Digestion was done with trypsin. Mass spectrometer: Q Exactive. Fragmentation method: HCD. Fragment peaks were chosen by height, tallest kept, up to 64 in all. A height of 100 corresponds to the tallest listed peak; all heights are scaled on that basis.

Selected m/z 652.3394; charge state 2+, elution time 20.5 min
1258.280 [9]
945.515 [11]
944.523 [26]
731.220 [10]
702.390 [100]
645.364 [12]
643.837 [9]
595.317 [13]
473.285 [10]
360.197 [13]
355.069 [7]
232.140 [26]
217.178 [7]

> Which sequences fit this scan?
GGSSAK[GG]GTALQGR (very high)

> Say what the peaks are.
232.14 [y2] | 360.20 [y3] | 473.29 [y4] | 645.36 [y6] | 702.39 [y7] | 944.52 [y8] | 595.32 [y11++]